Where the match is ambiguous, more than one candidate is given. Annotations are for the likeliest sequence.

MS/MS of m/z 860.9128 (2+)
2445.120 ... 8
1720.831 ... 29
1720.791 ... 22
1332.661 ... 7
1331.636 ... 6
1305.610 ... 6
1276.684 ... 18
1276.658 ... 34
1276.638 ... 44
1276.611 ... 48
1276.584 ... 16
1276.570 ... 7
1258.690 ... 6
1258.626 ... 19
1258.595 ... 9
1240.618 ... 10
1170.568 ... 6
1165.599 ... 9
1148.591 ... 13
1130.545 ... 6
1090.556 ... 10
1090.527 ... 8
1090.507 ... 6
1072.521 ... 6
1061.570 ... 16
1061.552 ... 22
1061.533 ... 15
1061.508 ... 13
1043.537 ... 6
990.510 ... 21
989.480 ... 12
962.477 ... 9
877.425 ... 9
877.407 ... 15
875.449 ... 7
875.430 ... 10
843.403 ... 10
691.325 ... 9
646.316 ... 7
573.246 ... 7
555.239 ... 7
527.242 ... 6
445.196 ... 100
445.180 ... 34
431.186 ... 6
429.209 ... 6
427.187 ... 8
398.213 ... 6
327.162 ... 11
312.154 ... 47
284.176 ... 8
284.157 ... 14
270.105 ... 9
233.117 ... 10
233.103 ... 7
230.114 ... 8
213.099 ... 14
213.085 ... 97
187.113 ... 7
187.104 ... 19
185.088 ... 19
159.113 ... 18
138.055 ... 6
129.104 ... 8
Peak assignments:
233.117	y2
445.196	y4
573.246	y5
1305.610	y12
187.104	b2
877.407	b9
990.510	b10
1061.533	b11
1148.591	b12
1276.611	b13
427.187	y4-18
555.239	y5-18
327.162	b4-18
398.213	b5-18
1043.537	b11-18
1130.545	b12-18
1258.595	b13-18
159.113	a2
1720.831	parent
230.114	TGA internal
312.154	PDV internal
Possible identities:
1) SVTGATCKELASQPDVD [very high]
Mods: none; Formula: C70H117N19O29S; Calculated mass: 1719.7985 Da; Precursor mass error: +7.3 ppm; Explained intensity: 40%; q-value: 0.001; Organism: Homo sapiens; Neutral mass: 1719.811 Da

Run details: Species: Homo sapiens. The sample: run type: fraction series; strain: IHW09060; material: HLA-homozygous B lymphoblastoid cells; medium: RPMI with 15% fetal bovine serum and sodium pyruvate; extract: HLA-DQ-bound peptides (SPVL3 antibody affinity eluate); fraction: RP-HPLC fraction 19. These are peptides measured without any protease digest. Acquired on TripleTOF 5600.